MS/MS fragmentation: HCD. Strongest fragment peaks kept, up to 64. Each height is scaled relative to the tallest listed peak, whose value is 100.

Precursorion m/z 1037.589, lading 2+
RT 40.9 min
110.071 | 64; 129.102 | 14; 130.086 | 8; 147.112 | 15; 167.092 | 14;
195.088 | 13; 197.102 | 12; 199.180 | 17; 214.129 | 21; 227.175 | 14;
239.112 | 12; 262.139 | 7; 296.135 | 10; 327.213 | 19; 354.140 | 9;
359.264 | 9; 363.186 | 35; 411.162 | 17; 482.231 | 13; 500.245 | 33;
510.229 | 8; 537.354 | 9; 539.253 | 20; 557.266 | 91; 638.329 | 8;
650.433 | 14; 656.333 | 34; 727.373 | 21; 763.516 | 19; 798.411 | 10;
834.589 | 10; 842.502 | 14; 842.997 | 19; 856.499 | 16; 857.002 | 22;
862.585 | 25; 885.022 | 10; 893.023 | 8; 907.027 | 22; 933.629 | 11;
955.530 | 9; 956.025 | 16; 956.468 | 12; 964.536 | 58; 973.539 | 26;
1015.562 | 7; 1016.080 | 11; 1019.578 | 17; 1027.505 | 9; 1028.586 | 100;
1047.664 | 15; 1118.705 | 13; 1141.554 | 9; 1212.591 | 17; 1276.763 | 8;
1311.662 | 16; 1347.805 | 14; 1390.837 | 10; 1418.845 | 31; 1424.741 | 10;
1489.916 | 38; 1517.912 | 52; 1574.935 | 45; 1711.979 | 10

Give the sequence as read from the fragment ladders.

From precursor m/z 1037.589 and charge 2+, the neutral mass comes to 2073.163 Da.

y ions: C-terminus first, starting mass water plus a proton (19.018):
y1 147.112: +128.094 = K
y2 262.139: +115.027 = D
y3 363.186: +101.047 = T
y4 500.245: +137.059 = H
y5 557.266: +57.021 = G
y6 656.333: +99.067 = V
y7 727.373: +71.040 = A
y8 798.411: +71.038 = A
y10 956.468: +158.057 = a gap that could be A + S, or G + T
y11 1027.505: +71.037 = A
y12 1141.554: +114.049 = N
y13 1212.591: +71.037 = A
y14 1311.662: +99.071 = V
y15 1424.741: +113.079 = L/I
Delta mass, final y ion to intact peptide (MH+): 649.43 = an unread stretch

The b-ion series, read from the N-terminus, with a start of 1.007 (one proton):
b2 214.129: +213.122 = a gap that could be G + R, or N + V
b3 327.213: +113.084 = L/I
b5 537.354: +210.141 = a gap that could be L/I + P
b6 650.433: +113.079 = L/I
b7 763.516: +113.083 = L/I
b8 862.585: +99.069 = V
b9 933.629: +71.044 = A
b10 1047.664: +114.035 = N
b11 1118.705: +71.041 = A
b13 1276.763: +158.058 = a gap that could be A + S, or G + T
b14 1347.805: +71.042 = A
b15 1418.845: +71.040 = A
b16 1517.912: +99.067 = V
b17 1574.935: +57.023 = G
b18 1711.979: +137.044 = H
From the last b ion to the whole peptide (MH+, less water): 344.18 = an unread stretch

Together the steps give {213.122}L{210.141}LLVANA{158.058}AAVGHTDK, with each open stretch written as its mass. I and L are not distinguished.

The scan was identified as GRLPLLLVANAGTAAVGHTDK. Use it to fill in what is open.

GR weighs 213.123, for the gap of 213.122.
PL weighs 210.137, for the gap of 210.141.
GT weighs 158.069, for the gap of 158.058.
Total: 2073.169 Da calculated, 2073.163 Da from the precursor.

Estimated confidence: 0.99
Interpreted peaks: 147.112 y1+, 262.139 y2+, 363.186 y3+, 500.245 y4+, 557.266 y5+, 656.333 y6+, 727.373 y7+, 798.411 y8+, 956.468 y10+, 1027.505 y11+, 1141.554 y12+, 1212.591 y13+, 1311.662 y14+, 1424.741 y15+, 214.129 b2+, 327.213 b3+, 537.354 b5+, 650.433 b6+, 763.516 b7+, 862.585 b8+, 933.629 b9+, 1047.664 b10+, 1118.705 b11+, 1276.763 b13+, 1347.805 b14+, 1418.845 b15+, 1517.912 b16+, 1574.935 b17+, 1711.979 b18+, 856.499 b18++, 907.027 b19++, 964.536 b20++, 129.102 y1-H2O+, 130.086 y1-NH3+, 482.231 y4-H2O+, 539.253 y5-H2O+, 638.329 y6-H2O+, 197.102 b2-NH3+, 955.530 b20-H2O++, 956.025 b20-NH3++, 834.589 a8+, 1489.916 a16+, 1028.586 precursor-H2O++, 167.092 internal-GH-CO, 195.088 internal-GH, 199.180 internal-LL-CO, 227.175 internal-LL, 239.112 internal-HT, 296.135 internal-GHT, 354.140 internal-HTD, 411.162 internal-GHTD, 110.071 imm(H), 857.002 b18++ iso1